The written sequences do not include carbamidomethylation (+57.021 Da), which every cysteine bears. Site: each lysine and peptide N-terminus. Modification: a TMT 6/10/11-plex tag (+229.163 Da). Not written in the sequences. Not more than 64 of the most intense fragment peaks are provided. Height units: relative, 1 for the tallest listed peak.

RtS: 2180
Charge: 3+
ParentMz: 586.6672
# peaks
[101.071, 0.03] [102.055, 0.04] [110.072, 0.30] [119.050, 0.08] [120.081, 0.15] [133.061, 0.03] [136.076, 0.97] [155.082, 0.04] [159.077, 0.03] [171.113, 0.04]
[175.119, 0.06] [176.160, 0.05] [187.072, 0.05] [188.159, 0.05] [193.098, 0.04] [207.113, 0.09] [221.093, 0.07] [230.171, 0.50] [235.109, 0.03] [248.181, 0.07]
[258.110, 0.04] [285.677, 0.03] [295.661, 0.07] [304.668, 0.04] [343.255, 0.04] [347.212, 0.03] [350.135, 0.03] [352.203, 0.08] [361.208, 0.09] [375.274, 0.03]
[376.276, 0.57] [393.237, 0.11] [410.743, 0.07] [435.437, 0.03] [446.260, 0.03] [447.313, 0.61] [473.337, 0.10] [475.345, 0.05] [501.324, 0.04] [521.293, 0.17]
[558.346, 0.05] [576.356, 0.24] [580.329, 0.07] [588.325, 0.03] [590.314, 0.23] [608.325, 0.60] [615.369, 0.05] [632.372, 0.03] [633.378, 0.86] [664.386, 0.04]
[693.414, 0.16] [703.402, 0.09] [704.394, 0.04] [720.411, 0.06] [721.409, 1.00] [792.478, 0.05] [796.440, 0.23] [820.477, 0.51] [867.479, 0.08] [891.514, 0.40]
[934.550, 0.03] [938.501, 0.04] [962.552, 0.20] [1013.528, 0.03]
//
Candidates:
1) YQSLVAAYGEAK [secure, 99%]
Modified residues: only the fixed ones; Molecular formula: C75[13C]8H130N16[15N]2O23; Precursor error: +1.8 ppm; Backbone bonds with an ion: 11 of 11; Protein: Myomesin-2 (MYOM2, P54296); Position in protein: 89-100; Species: Homo sapiens
Assigned peaks:
376.276 y1 +K
447.313 y2 +A
576.356 y3 +E
633.378 y4 +G
796.440 y5 +Y
867.479 y6 +A
393.237 b1 +Y
521.293 b2 +Q
608.325 b3 +S
721.409 b4 +L
820.477 b5 +V
891.514 b6 +A
962.552 b7 +A
558.346 y3-H2O
615.369 y4-H2O
590.314 b3-H2O
703.402 b4-H2O
580.329 a3
693.414 a4
792.478 a5
159.077 int GE-CO
171.113 int VA
187.072 int GE
193.098 int YG-CO
207.113 int AY-CO
221.093 int YG
235.109 int AY
258.110 int GEA
350.135 int YGE
101.071 immonium Q
102.055 immonium E
136.076 immonium Y
230.171 tag ion

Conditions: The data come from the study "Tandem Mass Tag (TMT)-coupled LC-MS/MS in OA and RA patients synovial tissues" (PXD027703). The sample was prepared from Homo sapiens. Sample conditions: run type: fraction series; material: synovial tissue; mixed groups: rheumatoid arthritis pools and osteoarthritis pools; extract: high pH reversed-phase peptide fraction. The digestion used trypsin. The instrument in this experiment was Q Exactive; ions were fragmented by HCD.